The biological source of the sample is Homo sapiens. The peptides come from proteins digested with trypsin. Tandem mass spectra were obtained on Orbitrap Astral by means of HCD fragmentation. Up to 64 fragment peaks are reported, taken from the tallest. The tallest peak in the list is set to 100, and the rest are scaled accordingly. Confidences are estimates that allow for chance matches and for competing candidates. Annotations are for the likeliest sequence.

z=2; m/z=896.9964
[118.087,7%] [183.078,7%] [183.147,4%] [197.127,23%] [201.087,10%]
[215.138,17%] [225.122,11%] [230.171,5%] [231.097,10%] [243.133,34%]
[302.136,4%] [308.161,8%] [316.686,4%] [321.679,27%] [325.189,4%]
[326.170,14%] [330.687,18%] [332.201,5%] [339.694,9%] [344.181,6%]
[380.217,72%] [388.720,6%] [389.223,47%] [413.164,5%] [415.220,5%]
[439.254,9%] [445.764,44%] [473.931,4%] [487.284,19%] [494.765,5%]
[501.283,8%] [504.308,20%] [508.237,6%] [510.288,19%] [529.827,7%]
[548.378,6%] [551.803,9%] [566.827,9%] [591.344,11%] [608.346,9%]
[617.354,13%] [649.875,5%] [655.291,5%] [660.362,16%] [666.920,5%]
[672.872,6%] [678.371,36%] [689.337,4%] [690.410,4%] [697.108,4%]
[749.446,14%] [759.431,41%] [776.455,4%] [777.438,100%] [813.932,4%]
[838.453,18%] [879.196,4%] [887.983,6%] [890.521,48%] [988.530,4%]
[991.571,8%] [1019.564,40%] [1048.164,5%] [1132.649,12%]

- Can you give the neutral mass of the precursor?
  Taking the proton mass 1.00728 off the m/z and then multiplying by 2 gives 1791.978 Da.

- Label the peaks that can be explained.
  118.09 (y1), 504.31 (b3), 591.34 (b4), 678.37 (b5), 777.44 (b6), 890.52 (b7), 1019.56 (b8), 1132.65 (b9), 660.36 (b5-H2O), 759.43 (b6-H2O), 749.45 (a6), 991.57 (a8), 887.98 (p-H2O²⁺), 302.14 (internal TEA), 326.17 (internal ELT-H2O), 344.18 (internal ELT), 415.22 (internal LTEA)

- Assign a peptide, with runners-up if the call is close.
  (tmtpro)-GAASSVLELTEAELV - 0.99

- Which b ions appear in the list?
  b3, b4, b5, b6, b7, b8 and b9.

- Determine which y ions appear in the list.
  y1.

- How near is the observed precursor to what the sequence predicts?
  The calculated m/z equals 896.9968; accordingly, the error equals -0.4 ppm.

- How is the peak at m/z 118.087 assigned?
  That peak, m/z 118.087, is y1: the last residue (V), charge 1+.